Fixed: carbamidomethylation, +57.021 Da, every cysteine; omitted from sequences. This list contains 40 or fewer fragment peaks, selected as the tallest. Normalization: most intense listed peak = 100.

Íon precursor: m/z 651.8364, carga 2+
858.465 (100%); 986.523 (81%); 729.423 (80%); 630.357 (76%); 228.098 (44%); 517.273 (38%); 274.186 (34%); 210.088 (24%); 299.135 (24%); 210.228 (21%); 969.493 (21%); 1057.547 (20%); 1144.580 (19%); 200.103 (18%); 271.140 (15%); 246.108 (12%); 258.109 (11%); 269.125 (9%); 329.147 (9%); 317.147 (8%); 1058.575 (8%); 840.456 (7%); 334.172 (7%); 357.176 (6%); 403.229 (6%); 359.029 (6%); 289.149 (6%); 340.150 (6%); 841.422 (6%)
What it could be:
  ASSAQEVLNEVR, confident, 99%
PTMs: none; Chemical formula: C53H91N17O21; Calculated mass: 1301.6575 Da; Intensity explained: 81%; Bond coverage: 8 of 11; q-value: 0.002; Protein: Ribulose bisphosphate carboxylase small subunit (cbbS, Q44178); Neutral mass: 1301.658 Da; Order not fixed by the main ion series: A1-S3, V11-R12
Peak identities: [(200.103, "int. AQ"), (228.098, "b3-H2O"), (246.108, "b3"), (258.109, "int. QE"), (274.186, "y2"), (289.149, "a4"), (299.135, "b4-H2O"), (317.147, "b4"), (329.147, "int. AQE"), (357.176, "int. QEV"), (403.229, "y3"), (517.273, "y4"), (630.357, "y5"), (729.423, "y6"), (840.456, "y7-H2O"), (858.465, "y7"), (969.493, "y8-NH3"), (986.523, "y8")]

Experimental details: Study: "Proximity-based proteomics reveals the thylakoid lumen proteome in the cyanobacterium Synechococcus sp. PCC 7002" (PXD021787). Species listed for the study: Synechococcus sp. and Picosynechococcus sp. PCC 7002. The sample: strain: PCC 7002; material: cells; medium: A+ medium, 37 °C, continuous light; treatment: biotin-phenol 2.5 mM 30 min then H2O2 10 mM 1 min (APEX2 labelling); extract: streptavidin enrichment of biotinylated proteins, on-bead trypsin digest. Protein digestion was performed with trypsin. Note that the instrument was Q Exactive HF-X. Processing: isotope clusters collapsed and converted to charge 1; other peaks left as measured.